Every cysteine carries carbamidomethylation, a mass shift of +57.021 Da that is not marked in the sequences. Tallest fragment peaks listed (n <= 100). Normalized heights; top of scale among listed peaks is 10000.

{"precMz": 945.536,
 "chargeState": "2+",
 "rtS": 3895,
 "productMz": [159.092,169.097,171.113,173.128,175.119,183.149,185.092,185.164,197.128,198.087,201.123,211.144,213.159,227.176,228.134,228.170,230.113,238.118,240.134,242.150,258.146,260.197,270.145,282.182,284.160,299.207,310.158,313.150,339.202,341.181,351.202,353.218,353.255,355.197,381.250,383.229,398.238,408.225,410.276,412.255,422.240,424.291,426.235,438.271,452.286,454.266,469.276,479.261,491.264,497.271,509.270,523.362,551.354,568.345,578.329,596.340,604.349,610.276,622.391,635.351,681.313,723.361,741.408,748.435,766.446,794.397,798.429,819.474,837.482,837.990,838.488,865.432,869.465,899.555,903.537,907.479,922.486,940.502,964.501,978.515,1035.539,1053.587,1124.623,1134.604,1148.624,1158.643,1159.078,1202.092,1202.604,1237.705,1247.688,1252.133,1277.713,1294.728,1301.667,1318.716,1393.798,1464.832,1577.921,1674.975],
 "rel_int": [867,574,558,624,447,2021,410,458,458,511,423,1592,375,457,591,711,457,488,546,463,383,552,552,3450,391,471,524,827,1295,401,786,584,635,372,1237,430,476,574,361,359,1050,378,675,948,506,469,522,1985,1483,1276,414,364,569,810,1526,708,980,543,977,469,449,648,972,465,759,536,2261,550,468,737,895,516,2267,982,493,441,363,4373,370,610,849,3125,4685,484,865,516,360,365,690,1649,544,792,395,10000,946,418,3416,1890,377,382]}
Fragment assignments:
260.197: y2
491.264: y4
604.349: y5
741.408: y6
798.429: y7
869.465: y8
940.502: y9
1053.587: y10
1124.623: y11
1237.705: y12
1294.728: y13
1393.798: y14
1464.832: y15
1577.921: y16
1674.975: y17
837.990: y17 2+
313.150: b4
426.235: b5
497.271: b6
596.340: b7
766.446: b9
837.482: b10
1277.713: y13-NH3
198.087: b3-H2O
408.225: b5-H2O
479.261: b6-H2O
578.329: b7-H2O
635.351: b8-H2O
748.435: b9-H2O
819.474: b10-H2O
398.238: a5
469.276: a6
568.345: a7
169.097: int AP
171.113: int AV
183.149: int PL-CO
211.144: int PL
228.134: int AVG
242.150: int GLA
282.182: int APL
353.218: int APLA
381.250: int PLAV
438.271: int PLAVG
551.354: int PLAVGL
838.488: y17 2+ isotope
Matches: {"GSAPLAVGLAIAAGHLCAIK": "99%"}
Formula: C84H144N24O23S; Theoretical neutral mass: 1889.0557 Da; Intensity explained: 68%; Bond coverage: 15 of 19; Taxon: Drosophila melanogaster

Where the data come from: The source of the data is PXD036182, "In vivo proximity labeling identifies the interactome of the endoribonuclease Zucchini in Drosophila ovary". Species: Drosophila melanogaster. The sample was digested using trypsin. Instrument: Orbitrap Eclipse; fragmentation: HCD.